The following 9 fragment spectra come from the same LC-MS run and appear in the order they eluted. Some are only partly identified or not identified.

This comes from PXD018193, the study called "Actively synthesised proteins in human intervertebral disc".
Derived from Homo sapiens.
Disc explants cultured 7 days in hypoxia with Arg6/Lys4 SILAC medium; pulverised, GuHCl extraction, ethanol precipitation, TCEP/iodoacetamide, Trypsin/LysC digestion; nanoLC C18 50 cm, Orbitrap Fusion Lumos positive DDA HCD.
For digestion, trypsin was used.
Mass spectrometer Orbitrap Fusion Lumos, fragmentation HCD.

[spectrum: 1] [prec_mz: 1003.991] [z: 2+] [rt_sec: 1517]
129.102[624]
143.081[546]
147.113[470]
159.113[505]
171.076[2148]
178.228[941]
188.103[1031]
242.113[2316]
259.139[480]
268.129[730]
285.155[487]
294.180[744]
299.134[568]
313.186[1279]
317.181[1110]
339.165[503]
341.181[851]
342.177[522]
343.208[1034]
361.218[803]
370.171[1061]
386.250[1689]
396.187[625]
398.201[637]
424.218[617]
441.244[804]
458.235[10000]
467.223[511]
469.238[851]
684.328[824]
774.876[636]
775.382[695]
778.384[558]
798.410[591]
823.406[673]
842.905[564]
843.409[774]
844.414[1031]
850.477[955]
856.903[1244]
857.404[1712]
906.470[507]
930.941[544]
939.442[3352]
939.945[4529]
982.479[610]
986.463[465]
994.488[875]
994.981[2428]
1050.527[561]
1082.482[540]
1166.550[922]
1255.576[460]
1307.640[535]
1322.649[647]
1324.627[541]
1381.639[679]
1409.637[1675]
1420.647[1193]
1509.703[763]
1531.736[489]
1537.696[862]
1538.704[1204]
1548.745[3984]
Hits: {"SVRDPERPGTSAAC[+57.0215]VEFK as its M+1 isotope": "90%"}
Chemical formula: C84H136N26O29S | Bonds covered: 6 of 17 | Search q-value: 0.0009 | Precursor neutral mass: 2005.967 Da (M+1 peak)
Fragment ions:
| m/z | ion |
|---|---|
| 129.102 | y1-H2O |
| 147.113 | y1 |
| 159.113 | a2 |
| 294.180 | y2 |
| 343.208 | b3 |
| 458.235 | b4 |
| 684.328 | b6 |
| 774.876 | y14^2 |
| 775.382 | y14^2 13C |
| 823.406 | b7-NH3 |
| 856.903 | b16^2 |
| 857.404 | b16^2 13C |
| 994.981 | parent-NH3^2 |
| 1166.550 | y11 |
| 1307.640 | b13-NH3 |
| 1322.649 | y12 |
| 1548.745 | y14 |

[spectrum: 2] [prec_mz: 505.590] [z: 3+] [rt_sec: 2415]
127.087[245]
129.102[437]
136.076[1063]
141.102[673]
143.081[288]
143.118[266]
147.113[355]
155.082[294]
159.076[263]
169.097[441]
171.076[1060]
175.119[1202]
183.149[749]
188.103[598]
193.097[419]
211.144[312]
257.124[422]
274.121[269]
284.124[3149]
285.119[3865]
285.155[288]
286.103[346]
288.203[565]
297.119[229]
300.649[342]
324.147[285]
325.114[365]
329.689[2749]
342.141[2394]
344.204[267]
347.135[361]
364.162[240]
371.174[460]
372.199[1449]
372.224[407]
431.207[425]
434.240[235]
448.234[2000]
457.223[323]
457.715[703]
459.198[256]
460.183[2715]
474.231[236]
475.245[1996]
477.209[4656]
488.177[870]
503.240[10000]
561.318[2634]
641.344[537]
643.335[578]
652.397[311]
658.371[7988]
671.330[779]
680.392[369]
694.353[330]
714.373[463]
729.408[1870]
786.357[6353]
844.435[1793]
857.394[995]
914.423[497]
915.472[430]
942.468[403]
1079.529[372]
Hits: {"[+57.0215]-RSAMPADAPLC[+57.0215]LR": "70%", "other": "30%"}
Precursor neutral mass: 1513.748 Da
Fragment ions:
| m/z | ion |
|---|---|
| 141.102 | internal PA-CO |
| 159.076 | internal SA |
| 169.097 | internal PA |
| 175.119 | y1 |
| 183.149 | internal PL-CO |
| 211.144 | internal PL |
| 274.121 | internal LC[+57.0215] |
| 284.124 | internal PAD |
| 288.203 | y2 |
| 300.649 | b5^2 |
| 329.689 | y5^2 |
| 344.204 | a3 |
| 371.174 | internal PLC[+57.0215] |
| 372.199 | b3 |
| 431.207 | y3-NH3 |
| 448.234 | y3 |
| 475.245 | a4 |
| 503.240 | b4 |
| 561.318 | y4 |
| 641.344 | y5-NH3 |
| 643.335 | a6 |
| 658.371 | y5 |
| 671.330 | b6 |
| 729.408 | y6 |
| 786.357 | b7 |
| 844.435 | y7 |
| 857.394 | b8 |
| 915.472 | y8 |

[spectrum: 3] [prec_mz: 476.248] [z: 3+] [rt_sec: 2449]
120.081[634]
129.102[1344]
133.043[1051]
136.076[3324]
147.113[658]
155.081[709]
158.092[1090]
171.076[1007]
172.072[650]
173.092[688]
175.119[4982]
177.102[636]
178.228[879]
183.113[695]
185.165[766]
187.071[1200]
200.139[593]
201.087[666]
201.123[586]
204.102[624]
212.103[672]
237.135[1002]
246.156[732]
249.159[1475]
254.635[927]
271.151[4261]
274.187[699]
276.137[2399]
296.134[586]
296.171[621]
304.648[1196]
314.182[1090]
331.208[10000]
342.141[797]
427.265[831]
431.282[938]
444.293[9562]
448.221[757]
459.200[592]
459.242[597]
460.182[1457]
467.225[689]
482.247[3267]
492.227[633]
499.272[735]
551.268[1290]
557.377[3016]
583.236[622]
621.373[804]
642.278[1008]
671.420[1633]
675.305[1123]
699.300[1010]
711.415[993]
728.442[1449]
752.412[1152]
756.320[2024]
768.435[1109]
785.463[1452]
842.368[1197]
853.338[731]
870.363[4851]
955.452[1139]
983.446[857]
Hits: {"[+43.0058]-ARPNC[+57.0215]GGNLLGVR": "85%", "other": "15%"}
Chemical formula: C57H99N23O18S | Bonds covered: 10 of 12 | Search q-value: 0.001 | Precursor neutral mass: 1425.722 Da
Fragment ions:
| m/z | ion |
|---|---|
| 133.043 | Imm-C(cam) |
| 158.092 | y1-NH3 |
| 172.072 | internal GN |
| 175.119 | y1 |
| 212.103 | internal PN |
| 271.151 | b2 |
| 274.187 | y2 |
| 314.182 | y3-NH3 |
| 331.208 | y3 |
| 427.265 | y4-NH3 |
| 444.293 | y4 |
| 482.247 | b4 |
| 492.227 | b9^2 |
| 557.377 | y5 |
| 642.278 | b5 |
| 671.420 | y6 |
| 699.300 | b6 |
| 711.415 | y7-NH3 |
| 728.442 | y7 |
| 756.320 | b7 |
| 768.435 | y8-NH3 |
| 785.463 | y8 |
| 842.368 | a8 |
| 853.338 | b8-NH3 |
| 870.363 | b8 |
| 955.452 | a9 |
| 983.446 | b9 |

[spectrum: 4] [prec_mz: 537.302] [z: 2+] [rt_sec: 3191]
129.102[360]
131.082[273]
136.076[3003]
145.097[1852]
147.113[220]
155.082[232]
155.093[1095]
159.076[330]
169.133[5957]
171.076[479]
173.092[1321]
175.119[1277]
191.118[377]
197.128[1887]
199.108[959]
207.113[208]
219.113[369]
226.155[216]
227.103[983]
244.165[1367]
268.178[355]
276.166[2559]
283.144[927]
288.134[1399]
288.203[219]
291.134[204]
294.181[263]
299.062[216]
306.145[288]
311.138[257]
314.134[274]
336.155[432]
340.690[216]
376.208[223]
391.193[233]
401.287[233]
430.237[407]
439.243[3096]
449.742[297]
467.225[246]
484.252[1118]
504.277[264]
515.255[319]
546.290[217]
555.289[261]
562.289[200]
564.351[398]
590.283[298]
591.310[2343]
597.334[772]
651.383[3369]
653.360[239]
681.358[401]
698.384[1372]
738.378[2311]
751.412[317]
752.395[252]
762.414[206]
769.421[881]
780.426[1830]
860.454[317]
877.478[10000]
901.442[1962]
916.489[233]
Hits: {"PVPESYLIR": "99%"}
Chemical formula: C50H80N12O14 | Bonds covered: 7 of 8 | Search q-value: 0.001 | Precursor neutral mass: 1072.589 Da
Fragment ions:
| m/z | ion |
|---|---|
| 136.076 | Imm-Y |
| 169.133 | a2 |
| 175.119 | y1 |
| 197.128 | b2 |
| 199.108 | internal PE-CO |
| 227.103 | internal PE |
| 288.203 | y2 |
| 294.181 | b3 |
| 314.134 | internal PES |
| 401.287 | y3 |
| 430.237 | y7-H2O^2 |
| 439.243 | y7^2 |
| 564.351 | y4 |
| 590.283 | internal PESYL |
| 651.383 | y5 |
| 762.414 | y6-H2O |
| 780.426 | y6 |
| 860.454 | y7-NH3 |
| 877.478 | y7 |

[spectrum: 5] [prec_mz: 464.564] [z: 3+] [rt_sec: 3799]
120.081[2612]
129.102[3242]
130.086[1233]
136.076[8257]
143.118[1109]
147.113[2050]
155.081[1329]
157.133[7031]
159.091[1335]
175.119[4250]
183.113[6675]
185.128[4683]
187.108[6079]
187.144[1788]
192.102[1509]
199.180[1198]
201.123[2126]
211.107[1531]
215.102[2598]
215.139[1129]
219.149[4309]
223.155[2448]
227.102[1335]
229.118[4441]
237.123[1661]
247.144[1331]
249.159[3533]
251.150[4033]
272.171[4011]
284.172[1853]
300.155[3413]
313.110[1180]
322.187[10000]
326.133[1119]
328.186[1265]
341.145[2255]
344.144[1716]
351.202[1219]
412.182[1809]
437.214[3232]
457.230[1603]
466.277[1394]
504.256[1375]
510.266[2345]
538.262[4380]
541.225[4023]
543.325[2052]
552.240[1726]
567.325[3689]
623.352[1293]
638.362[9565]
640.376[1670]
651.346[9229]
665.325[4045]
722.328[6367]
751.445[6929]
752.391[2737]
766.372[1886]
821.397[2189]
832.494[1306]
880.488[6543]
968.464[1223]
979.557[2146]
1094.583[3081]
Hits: {"PENAEVTLTDFR": "99%"}
Chemical formula: C60H94N16O22 | Bonds covered: 10 of 11 | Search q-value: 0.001 | Precursor neutral mass: 1390.670 Da
Fragment ions:
| m/z | ion |
|---|---|
| 120.081 | Imm-F |
| 175.119 | y1 |
| 227.102 | b2 |
| 300.155 | internal AEV |
| 322.187 | y2 |
| 341.145 | b3 |
| 412.182 | b4 |
| 437.214 | y3 |
| 538.262 | y4 |
| 541.225 | b5 |
| 651.346 | y5 |
| 752.391 | y6 |

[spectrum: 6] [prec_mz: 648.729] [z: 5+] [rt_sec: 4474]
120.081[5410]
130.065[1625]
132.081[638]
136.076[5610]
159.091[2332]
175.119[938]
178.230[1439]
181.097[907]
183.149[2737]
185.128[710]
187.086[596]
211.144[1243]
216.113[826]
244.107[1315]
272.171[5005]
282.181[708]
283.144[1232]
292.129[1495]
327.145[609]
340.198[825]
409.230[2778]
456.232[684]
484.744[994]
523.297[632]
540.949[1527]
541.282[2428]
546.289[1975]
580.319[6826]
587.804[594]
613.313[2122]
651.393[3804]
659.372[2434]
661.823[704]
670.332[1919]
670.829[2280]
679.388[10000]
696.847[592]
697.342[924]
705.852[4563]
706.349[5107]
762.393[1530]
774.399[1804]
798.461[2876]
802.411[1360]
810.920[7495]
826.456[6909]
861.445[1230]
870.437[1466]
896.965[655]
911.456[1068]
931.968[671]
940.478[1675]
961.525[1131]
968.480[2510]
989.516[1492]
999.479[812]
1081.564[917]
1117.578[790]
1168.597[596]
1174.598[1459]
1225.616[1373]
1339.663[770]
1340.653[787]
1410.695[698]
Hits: no confident match
Precursor neutral mass: 3238.609 Da

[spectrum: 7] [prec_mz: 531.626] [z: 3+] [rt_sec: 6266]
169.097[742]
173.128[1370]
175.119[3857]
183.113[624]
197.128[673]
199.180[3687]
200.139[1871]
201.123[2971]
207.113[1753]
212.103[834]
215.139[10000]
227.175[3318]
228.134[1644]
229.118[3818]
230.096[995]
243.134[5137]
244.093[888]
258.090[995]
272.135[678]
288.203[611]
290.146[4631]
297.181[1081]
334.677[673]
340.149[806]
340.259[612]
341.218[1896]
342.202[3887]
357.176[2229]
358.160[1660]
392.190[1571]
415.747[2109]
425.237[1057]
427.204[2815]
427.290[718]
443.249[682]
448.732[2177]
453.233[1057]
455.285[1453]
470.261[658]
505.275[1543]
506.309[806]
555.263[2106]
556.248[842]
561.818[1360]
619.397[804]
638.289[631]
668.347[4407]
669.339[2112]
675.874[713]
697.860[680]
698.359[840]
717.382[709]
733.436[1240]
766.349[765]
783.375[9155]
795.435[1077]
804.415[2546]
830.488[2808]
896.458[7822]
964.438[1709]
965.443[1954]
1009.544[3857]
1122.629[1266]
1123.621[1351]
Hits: {"LEN[+0.9840]LLLLDLQHN[+0.9840]R": "90%"}
Chemical formula: C70H117N19O23 | Bonds covered: 11 of 12 | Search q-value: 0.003 | Precursor neutral mass: 1591.856 Da
Fragment ions:
| m/z | ion |
|---|---|
| 175.119 | y1 |
| 199.180 | internal LL-CO |
| 201.123 | internal N[+0.9840]L-CO |
| 215.139 | a2 |
| 227.175 | internal LL |
| 229.118 | internal N[+0.9840]L |
| 243.134 | b2 |
| 272.135 | y2-H2O |
| 290.146 | y2 |
| 334.677 | y5^2 |
| 340.149 | b3-H2O |
| 340.259 | internal LLL |
| 342.202 | internal N[+0.9840]LL |
| 357.176 | internal DLQ |
| 358.160 | b3 |
| 392.190 | y6^2 |
| 427.204 | y3 |
| 448.732 | y7^2 |
| 453.233 | b4-H2O |
| 455.285 | internal N[+0.9840]LLL |
| 470.261 | internal LDLQ |
| 505.275 | y8^2 |
| 555.263 | y4 |
| 561.818 | y9^2 |
| 668.347 | y5 |
| 675.874 | y11^2 |
| 766.349 | y6-NH3 |
| 783.375 | y6 |
| 896.458 | y7 |
| 1009.544 | y8 |
| 1122.629 | y9 |

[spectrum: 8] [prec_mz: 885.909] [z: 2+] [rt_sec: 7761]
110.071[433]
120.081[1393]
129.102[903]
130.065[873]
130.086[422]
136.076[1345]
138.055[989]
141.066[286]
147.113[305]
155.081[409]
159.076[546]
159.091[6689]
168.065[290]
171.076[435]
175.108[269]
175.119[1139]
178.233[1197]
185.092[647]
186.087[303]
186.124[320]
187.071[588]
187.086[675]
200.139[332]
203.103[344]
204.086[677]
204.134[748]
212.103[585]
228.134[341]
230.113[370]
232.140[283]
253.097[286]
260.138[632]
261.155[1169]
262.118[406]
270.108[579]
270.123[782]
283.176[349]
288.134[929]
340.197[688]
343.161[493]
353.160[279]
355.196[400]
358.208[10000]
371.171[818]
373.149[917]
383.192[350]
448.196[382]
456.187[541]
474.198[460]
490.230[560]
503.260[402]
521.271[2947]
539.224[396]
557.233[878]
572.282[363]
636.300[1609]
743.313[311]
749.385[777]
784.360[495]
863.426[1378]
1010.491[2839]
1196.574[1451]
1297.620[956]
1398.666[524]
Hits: {"GEWTTWFNIDYPGGK": "99%"}
Chemical formula: C84H111N19O24 | Bonds covered: 13 of 14 | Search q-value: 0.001 | Precursor neutral mass: 1769.803 Da
Fragment ions:
| m/z | ion |
|---|---|
| 120.081 | Imm-F |
| 129.102 | y1-H2O |
| 130.086 | y1-NH3 |
| 136.076 | Imm-Y |
| 147.113 | y1 |
| 155.081 | internal PG |
| 159.076 | a2 |
| 159.091 | Imm-W |
| 175.108 | internal TT-CO |
| 185.092 | internal TT-H2O |
| 186.124 | y2-H2O |
| 187.071 | b2 |
| 200.139 | internal NI-CO |
| 203.103 | internal TT |
| 204.134 | y2 |
| 212.103 | internal PGG |
| 228.134 | internal NI |
| 260.138 | internal WT-CO |
| 261.155 | y3 |
| 262.118 | internal FN |
| 270.123 | internal WT-H2O |
| 288.134 | internal WT |
| 340.197 | y4-H2O |
| 343.161 | internal NID |
| 358.208 | y4 |
| 373.149 | b3 |
| 448.196 | internal WFN |
| 456.187 | b4-H2O |
| 474.198 | b4 |
| 490.230 | internal FNID |
| 521.271 | y5 |
| 557.233 | b5-H2O |
| 636.300 | y6 |
| 743.313 | b6-H2O |
| 749.385 | y7 |
| 784.360 | y13-NH3^2 |
| 863.426 | y8 |
| 1010.491 | y9 |
| 1196.574 | y10 |
| 1297.620 | y11 |
| 1398.666 | y12 |

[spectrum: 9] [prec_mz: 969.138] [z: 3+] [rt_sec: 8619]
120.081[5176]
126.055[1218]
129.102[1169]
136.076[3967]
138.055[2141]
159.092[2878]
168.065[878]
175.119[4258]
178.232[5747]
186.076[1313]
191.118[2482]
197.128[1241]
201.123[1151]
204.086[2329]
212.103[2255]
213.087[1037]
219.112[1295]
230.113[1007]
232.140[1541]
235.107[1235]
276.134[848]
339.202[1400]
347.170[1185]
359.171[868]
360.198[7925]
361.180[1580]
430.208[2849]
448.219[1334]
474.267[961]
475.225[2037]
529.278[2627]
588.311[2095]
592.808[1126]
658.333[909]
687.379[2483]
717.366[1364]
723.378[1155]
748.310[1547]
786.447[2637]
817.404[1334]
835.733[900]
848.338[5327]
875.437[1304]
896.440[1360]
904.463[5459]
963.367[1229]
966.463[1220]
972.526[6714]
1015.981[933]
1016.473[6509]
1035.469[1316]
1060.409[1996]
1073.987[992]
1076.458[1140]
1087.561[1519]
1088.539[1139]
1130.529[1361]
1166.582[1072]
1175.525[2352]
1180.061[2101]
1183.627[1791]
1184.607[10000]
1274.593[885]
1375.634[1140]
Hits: {"AFQTVVLDPEGDAQIDPNWVVLNQGR, carrying an aluminium ion in place of three protons (+23.958 Da) at an undetermined site": "40%", "other": "60%"}
Precursor neutral mass: 2904.392 Da
Fragment ions:
| m/z | ion |
|---|---|
| 120.081 | Imm-F |
| 159.092 | Imm-W |
| 175.119 | y1 |
| 191.118 | a2 |
| 219.112 | b2 |
| 232.140 | y2 |
| 347.170 | b3 |
| 360.198 | y3 |
| 430.208 | b4-H2O |
| 448.219 | b4 |
| 529.278 | b5-H2O |
| 817.404 | y14^2 |
| 896.440 | y24^3 |
| 1016.473 | y18^2 |
| 1073.987 | y19^2 |
| 1130.529 | y20^2 |
| 1180.061 | y21^2 |